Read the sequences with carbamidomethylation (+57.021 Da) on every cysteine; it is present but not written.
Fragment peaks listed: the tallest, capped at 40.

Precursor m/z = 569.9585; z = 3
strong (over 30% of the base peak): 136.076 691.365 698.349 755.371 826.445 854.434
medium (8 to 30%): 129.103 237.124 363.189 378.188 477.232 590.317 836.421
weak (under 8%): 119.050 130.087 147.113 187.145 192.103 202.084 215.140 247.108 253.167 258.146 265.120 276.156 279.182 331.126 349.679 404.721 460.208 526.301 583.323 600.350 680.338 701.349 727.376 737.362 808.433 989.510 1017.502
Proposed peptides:
1) [Delta:H(2)C(2)]-LRTEGDGVYTLNSEK | strong, 85%
Mods: an acetaldehyde adduct on the N-terminus | Monoisotopic mass: 1706.8475 Da | Mass error: +3.6 ppm | Bond coverage: 11 of 14 | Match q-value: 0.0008 | Measured neutral mass: 1706.854 Da | Residues the ladder does not order: L1-E4
Interpreted peaks: y1-18 (129.103); y1-17 (130.087); Y immonium (136.076); y1 (147.113); internal TL-28 (187.145); internal NS (202.084); internal TL (215.140); internal YT-28 (237.124); internal YT-18 (247.108); y2-18 (258.146); internal YT (265.120); y2 (276.156); b2-17 (279.182); internal NSE (331.126); b6^2 (349.679); y3 (363.189); b7^2 (378.188); y4-17 (460.208); y4 (477.232); b4 (526.301); b5 (583.323); y5 (590.317); b6-18 (680.338); y6 (691.365); b6 (698.349); a7 (727.376); b7-18 (737.362); b7 (755.371); a8 (826.445); b8-18 (836.421); b8 (854.434); a9 (989.510); b9 (1017.502)

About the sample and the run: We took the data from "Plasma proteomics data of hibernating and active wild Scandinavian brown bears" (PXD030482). Organism: Ursus arctos arctos. Recorded for this sample: material: blood plasma (EDTA); extract: 50K MWCO filter permeate. Protein digestion was performed with trypsin. Precursors were fragmented using HCD; instrument: Q Exactive HF.